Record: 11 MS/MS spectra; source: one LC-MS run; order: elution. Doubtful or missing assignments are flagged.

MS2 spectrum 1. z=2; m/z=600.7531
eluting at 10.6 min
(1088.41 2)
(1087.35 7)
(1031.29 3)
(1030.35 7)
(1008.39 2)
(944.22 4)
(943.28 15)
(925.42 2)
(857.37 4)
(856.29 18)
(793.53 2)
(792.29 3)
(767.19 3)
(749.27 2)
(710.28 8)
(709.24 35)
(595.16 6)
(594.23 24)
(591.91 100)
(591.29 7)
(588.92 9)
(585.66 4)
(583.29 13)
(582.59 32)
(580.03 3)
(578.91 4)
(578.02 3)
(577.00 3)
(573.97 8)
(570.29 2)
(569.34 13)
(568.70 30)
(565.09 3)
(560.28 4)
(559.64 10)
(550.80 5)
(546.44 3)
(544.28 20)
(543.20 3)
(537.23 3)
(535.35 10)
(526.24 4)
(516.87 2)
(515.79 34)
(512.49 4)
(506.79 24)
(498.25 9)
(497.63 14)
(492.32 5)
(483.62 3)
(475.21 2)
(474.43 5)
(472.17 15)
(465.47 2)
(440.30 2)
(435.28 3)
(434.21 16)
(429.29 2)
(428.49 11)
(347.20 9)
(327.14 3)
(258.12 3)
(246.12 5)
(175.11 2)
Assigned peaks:
y1 175.11
y2 246.12
y3 347.20
y4 434.21
y5 594.23
y6 709.24
y7 856.29
y7++ 428.49
y8 943.28
y8++ 472.17
y9 1030.35
y9++ 515.79
y10 1087.35
y10++ 544.28
b3 258.12
b5 492.32
b7 767.19
y9-H2O++ 506.79
y10-H2O++ 535.35
b4-H2O 327.14
b7-H2O 749.27
b10-H2O 1008.39
precursor-H2O++ 591.91
y4 13C 435.28
y5 13C 595.16
y6 13C 710.28
y7 13C 857.37
y8 13C 944.22
y9 13C 1031.29
y10 13C 1088.41
Peptide: LGSSM[Oxidation]DC[Carbamidomethyl]STAR (firm)
Chemical formula: C44H77N15O20S2 | Calculated mass: 1199.4911 Da | Explained intensity: 64% | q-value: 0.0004

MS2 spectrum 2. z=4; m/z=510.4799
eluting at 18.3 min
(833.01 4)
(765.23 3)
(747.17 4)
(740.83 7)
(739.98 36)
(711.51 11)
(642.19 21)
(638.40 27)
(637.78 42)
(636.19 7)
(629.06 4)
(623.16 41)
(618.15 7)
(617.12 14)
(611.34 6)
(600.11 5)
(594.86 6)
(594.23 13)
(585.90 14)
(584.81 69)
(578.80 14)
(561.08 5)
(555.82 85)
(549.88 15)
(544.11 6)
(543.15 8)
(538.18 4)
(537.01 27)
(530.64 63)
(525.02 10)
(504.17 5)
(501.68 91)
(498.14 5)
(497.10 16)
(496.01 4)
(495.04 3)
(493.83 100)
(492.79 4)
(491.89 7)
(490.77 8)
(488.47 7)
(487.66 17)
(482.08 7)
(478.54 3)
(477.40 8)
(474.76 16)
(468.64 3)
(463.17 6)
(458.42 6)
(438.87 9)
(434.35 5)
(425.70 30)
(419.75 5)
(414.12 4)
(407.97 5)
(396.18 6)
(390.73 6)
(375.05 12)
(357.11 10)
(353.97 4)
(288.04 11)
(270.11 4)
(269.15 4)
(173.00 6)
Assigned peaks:
y8++ 501.68
y9++ 530.64
y10++ 594.23
y11++ 637.78
y11+++ 425.70
y12++ 711.51
y12+++ 474.76
y13++ 739.98
y13+++ 493.83
y15++ 833.01
y15+++ 555.82
y16+++ 584.81
y17+++ 623.16
y18+++ 642.19
b2 173.00
b3 288.04
b4 375.05
b6 561.08
b8 765.23
b10++ 490.77
b3-H2O 270.11
b4-H2O 357.11
b5-H2O 414.12
b6-H2O 543.15
b7-H2O 600.11
b8-H2O 747.17
y4 or y14+++ 537.01
Peptide: N[Deamidated]GDSGEGFSQGSHLQPHQR (firm)
Chemical formula: C83H123N29O32 | Calculated mass: 2037.8889 Da | Explained intensity: 72% | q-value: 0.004

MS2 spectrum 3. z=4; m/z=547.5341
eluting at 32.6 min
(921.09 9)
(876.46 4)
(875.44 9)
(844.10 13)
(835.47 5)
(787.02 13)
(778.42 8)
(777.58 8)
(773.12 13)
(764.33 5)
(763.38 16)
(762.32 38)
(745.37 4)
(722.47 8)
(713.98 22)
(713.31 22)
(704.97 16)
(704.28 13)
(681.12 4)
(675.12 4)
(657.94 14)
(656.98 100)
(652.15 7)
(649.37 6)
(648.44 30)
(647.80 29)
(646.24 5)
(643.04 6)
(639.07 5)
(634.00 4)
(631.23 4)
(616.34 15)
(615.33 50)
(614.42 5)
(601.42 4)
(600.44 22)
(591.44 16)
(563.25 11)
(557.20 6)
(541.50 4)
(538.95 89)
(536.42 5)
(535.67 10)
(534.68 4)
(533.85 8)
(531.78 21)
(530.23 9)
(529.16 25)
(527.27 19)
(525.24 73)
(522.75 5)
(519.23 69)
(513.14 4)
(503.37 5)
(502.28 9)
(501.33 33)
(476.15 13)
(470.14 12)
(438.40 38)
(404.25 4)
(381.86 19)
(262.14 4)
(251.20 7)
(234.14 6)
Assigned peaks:
y2 234.14
y4 404.25
y5 501.33
y5++ 251.20
y6 615.33
y7 762.32
y7++ 381.86
y8 875.44
b10++ 600.44
b11++ 656.98
b12++ 713.31
b12+++ 476.15
b13++ 787.02
b13+++ 525.24
b14++ 844.10
b14+++ 563.25
b16++ 921.09
y7-NH3 745.37
b10-H2O++ 591.44
b11-H2O++ 647.80
b11+++ or y8++ 438.40
y5 13C 502.28
y6 13C 616.34
y7 13C 763.38
y8 13C 876.46
Peptide: ELHDN[Deamidated]GQKYLIIM[Oxidation]NPGISK (tentative) or ELHDNGQ[Deamidated]KYLIIM[Oxidation]NPGISK (speculative)
The site of the modification is ambiguous.

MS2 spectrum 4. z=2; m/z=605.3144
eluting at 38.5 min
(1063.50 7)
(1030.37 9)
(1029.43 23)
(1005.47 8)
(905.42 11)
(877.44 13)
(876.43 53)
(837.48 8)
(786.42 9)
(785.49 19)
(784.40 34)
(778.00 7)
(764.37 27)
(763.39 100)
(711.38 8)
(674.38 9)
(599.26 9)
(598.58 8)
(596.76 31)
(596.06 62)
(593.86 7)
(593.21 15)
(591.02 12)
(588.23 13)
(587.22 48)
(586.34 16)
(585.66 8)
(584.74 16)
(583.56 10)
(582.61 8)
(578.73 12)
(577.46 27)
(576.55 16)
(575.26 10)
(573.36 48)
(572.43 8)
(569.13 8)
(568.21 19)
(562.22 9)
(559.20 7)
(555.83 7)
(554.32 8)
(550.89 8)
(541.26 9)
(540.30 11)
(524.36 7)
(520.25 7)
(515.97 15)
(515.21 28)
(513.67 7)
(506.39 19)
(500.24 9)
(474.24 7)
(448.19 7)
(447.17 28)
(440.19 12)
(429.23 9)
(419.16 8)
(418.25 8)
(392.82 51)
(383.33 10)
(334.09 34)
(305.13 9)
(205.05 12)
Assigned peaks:
y3 305.13
y4 418.25
y7 763.39
y8 876.43
y9 1005.47
b2 205.05
b3 334.09
b4 447.17
b8 905.42
b10 1063.50
b4-H2O 429.23
a4 419.16
precursor-H2O++ 596.06
b4 13C 448.19
y7 13C 764.37
y8 13C 877.44
Peptide: M[Oxidation]GELPFTIASK (firm)
Chemical formula: C54H88N12O17S | Calculated mass: 1208.6111 Da | Explained intensity: 36% | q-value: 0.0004

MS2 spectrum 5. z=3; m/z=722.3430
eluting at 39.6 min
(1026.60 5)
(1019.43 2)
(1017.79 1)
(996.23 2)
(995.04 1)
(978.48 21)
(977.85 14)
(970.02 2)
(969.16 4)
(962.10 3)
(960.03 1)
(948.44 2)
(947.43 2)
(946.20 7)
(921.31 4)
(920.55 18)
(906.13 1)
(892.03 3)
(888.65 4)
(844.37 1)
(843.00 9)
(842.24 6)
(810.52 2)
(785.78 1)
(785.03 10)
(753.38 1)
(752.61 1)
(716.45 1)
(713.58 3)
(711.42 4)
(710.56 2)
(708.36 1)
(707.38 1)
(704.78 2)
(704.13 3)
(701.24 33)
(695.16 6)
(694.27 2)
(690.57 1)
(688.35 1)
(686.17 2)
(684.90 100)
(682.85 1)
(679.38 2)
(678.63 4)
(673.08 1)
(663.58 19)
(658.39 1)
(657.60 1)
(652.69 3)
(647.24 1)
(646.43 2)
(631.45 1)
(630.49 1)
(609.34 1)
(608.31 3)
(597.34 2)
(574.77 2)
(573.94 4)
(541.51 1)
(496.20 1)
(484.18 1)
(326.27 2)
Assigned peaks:
y10++ 573.94
y13++ 785.03
y15++ 892.03
y16++ 920.55
y17++ 977.85
y18++ 1026.60
y18+++ 684.90
b9 1019.43
Peptide: LPN[Deamidated]GVDFC[Carbamidomethyl]DM[Oxidation]VGNVVRAER (firm)
Chemical formula: C90H145N27O31S2 | Calculated mass: 2164.0041 Da | Explained intensity: 45% | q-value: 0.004

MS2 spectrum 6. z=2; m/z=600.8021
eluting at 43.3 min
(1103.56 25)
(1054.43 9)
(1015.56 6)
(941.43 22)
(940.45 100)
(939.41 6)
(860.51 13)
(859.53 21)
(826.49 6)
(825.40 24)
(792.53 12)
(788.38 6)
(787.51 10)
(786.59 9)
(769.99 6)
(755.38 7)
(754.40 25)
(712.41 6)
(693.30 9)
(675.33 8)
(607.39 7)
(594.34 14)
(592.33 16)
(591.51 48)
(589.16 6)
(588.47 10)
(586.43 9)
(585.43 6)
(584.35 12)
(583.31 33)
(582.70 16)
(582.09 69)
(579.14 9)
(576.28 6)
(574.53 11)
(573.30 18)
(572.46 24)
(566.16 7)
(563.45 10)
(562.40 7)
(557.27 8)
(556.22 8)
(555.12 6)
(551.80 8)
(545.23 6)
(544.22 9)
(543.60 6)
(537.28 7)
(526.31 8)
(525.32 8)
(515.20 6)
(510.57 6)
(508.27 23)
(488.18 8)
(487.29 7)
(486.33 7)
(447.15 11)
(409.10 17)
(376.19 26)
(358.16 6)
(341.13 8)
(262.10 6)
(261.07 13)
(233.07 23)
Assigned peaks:
y2 262.10
y3 409.10
y4 508.27
y5 607.39
y6 754.40
y7 825.40
y8 940.45
y9 1103.56
b2 261.07
b3 376.19
b4 447.15
b5 594.34
b6 693.30
b7 792.53
b8 939.41
b9 1054.43
b3-H2O 358.16
b5-H2O 576.28
b6-H2O 675.33
a2 233.07
precursor-H2O++ 591.51
y6 13C 755.38
y7 13C 826.49
y8 13C 941.43
Peptide: PYDAFVVFDK (firm)
Chemical formula: C59H81N11O16 | Calculated mass: 1199.5863 Da | Explained intensity: 50% | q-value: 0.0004

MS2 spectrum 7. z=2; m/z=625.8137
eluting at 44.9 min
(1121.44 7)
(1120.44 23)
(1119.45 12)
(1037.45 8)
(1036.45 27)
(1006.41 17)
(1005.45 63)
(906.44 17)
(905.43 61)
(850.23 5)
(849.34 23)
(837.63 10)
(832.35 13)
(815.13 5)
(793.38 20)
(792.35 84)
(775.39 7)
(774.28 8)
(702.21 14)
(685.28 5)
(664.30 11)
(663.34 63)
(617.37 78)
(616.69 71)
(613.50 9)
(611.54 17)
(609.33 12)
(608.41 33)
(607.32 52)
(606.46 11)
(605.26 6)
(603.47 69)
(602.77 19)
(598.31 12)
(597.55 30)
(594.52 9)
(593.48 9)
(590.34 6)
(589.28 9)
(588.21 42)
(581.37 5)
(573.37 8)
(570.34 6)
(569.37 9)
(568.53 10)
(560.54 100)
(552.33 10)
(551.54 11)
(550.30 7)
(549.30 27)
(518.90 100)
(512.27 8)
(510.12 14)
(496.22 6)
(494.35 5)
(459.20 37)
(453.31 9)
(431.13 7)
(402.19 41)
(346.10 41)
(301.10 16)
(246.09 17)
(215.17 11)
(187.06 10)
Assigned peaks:
y2 246.09
y3 402.19
y4 549.30
y5 663.34
y6 792.35
y7 905.43
y7++ 453.31
y8 1036.45
y8++ 518.90
y9++ 568.53
b2 215.17
b3 346.10
b4 459.20
b5 588.21
b6 702.21
b7 849.34
b8 1005.45
b9 1119.45
b6-NH3 685.28
b7-NH3 832.35
a2 187.06
a4 431.13
precursor-H2O++ 616.69
y4 13C 550.30
b5 13C 589.28
y5 13C 664.30
y6 13C 793.38
b7 13C 850.23
y7 13C 906.44
b8 13C 1006.41
y8 13C 1037.45
Peptide: DVMLENFRNL (firm)
Chemical formula: C54H87N15O17S | Calculated mass: 1249.6125 Da | Explained intensity: 58% | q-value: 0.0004

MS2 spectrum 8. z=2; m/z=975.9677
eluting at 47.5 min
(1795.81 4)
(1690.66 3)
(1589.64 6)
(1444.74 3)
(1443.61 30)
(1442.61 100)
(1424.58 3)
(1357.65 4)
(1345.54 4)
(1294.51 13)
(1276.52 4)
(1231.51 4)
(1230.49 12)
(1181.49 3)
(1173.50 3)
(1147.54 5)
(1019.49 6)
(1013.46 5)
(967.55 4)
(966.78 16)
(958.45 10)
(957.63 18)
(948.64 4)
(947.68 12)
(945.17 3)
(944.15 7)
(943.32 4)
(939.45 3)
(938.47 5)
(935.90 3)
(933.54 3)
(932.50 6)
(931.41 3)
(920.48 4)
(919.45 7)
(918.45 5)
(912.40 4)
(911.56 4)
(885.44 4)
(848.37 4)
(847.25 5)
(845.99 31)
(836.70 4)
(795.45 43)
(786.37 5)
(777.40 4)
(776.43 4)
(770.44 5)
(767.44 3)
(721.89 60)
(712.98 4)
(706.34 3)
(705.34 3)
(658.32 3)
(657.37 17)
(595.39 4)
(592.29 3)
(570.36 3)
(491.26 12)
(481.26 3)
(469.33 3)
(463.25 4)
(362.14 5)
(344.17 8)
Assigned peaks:
y4 469.33
y5 570.36
y6 657.37
y7 770.44
y8 885.44
y9 1013.46
y10 1173.50
y11 1230.49
y12 1345.54
y13 1442.61
y13++ 721.89
y14 1589.64
y14++ 795.45
y15 1690.66
y15++ 845.99
b3 362.14
b8 938.47
b10 1181.49
b11 1294.51
b16 1795.81
y13-H2O 1424.58
b3-H2O 344.17
b4-H2O 491.26
b11-H2O 1276.52
a4 481.26
precursor-H2O++ 966.78
y6 13C 658.32
b8 13C 939.45
y11 13C 1231.51
y13 13C 1443.61
Peptide: FITFPDGC[Carbamidomethyl]QDISTSLIH (firm)
Chemical formula: C87H131N21O28S | Calculated mass: 1949.9193 Da | Explained intensity: 71% | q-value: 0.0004

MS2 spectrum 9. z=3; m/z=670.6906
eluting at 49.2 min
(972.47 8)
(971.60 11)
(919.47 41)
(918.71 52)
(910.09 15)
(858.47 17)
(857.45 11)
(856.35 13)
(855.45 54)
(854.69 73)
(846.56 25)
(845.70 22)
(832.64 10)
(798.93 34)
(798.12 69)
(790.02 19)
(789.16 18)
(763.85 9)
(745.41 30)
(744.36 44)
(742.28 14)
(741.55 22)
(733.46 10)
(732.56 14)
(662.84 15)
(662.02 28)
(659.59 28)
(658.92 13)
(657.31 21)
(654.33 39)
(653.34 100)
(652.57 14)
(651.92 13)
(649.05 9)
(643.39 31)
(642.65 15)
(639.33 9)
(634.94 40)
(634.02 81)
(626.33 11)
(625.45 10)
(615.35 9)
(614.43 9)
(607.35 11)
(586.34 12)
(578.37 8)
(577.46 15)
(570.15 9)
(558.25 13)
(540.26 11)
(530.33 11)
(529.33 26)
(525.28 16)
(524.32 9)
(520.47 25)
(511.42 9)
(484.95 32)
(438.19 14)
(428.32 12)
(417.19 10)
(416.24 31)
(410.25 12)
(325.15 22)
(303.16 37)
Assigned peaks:
y2 303.16
y3 416.24
y4 529.33
y5 657.31
y6 744.36
y7 857.45
y8 971.60
y15++ 846.56
b5 570.15
b7 742.28
b8++ 428.32
b9++ 484.95
b10++ 520.47
b11++ 577.46
b12++ 634.02
b14++ 741.55
b15++ 798.12
b16++ 854.69
b17++ 918.71
y5-H2O 639.33
y3 13C 417.19
y4 13C 530.33
Peptide: C[Carbamidomethyl]SANHTALIANLSQILQR (firm)
Chemical formula: C84H144N28O27S | Calculated mass: 2009.0476 Da | Explained intensity: 43% | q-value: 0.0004

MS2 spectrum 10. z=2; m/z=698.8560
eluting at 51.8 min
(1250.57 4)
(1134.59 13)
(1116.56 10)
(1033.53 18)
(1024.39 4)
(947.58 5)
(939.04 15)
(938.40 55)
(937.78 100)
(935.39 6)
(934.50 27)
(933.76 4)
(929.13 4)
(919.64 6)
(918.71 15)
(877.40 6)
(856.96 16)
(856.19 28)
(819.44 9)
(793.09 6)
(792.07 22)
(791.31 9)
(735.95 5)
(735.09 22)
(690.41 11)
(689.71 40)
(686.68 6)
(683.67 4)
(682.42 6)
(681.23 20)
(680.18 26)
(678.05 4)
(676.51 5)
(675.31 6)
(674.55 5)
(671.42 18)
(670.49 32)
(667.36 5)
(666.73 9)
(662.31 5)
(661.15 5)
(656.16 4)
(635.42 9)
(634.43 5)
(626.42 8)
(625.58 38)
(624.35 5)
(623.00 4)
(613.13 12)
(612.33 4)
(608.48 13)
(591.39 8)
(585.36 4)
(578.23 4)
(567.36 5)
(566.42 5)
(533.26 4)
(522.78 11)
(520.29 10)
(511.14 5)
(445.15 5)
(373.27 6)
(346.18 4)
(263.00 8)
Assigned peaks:
y3 373.27
y4 520.29
y5 591.39
y7 819.44
y8 934.50
y9 1033.53
y10 1134.59
y11++ 625.58
b2 263.00
b5 578.23
b8 877.40
b9 1024.39
b11 1250.57
y10-H2O 1116.56
b3-H2O 346.18
b4-H2O 445.15
b6-H2O 675.31
precursor-H2O++ 689.71
y8 13C 935.39
Peptide: M[Oxidation]DTVDDLAFLLK (firm)
Chemical formula: C62H101N13O21S | Calculated mass: 1395.6956 Da | Explained intensity: 29% | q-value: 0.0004

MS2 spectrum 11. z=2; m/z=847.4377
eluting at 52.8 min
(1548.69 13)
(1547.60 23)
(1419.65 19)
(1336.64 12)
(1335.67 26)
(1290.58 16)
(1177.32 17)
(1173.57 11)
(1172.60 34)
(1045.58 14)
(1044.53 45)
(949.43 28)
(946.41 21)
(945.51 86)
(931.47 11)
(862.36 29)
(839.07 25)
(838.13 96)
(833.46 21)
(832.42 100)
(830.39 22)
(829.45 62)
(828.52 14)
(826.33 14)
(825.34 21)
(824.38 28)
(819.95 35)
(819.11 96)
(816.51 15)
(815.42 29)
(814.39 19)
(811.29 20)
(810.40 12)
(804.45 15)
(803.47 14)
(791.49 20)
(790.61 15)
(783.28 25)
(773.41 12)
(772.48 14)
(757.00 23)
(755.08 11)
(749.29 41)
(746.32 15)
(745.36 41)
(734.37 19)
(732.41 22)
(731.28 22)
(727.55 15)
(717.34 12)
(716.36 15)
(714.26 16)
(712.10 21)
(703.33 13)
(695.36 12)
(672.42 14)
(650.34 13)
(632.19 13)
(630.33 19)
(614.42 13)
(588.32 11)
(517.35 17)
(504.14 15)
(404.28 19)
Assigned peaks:
y3 404.28
y4 517.35
y6 745.36
y7 832.42
b7 862.36
b8 949.43
b11 1290.58
b13 1547.60
y7-H2O 814.39
b8-H2O 931.47
b5 or y5 630.33
precursor-H2O++ 838.13
y6 13C 746.32
y7 13C 833.46
Peptide: QIMTRMTSDLIQEK (good)
Chemical formula: C70H124N20O24S2 | Calculated mass: 1692.8539 Da | Explained intensity: 29% | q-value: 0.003

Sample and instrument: Experimental condition: run type: standard; material: synthetic tryptic peptide pool. MS/MS on Orbitrap Fusion ETD, fragmentation by CID. Expect fragment mass errors of up to 0.5 m/z. These are synthetic peptides, not a digest.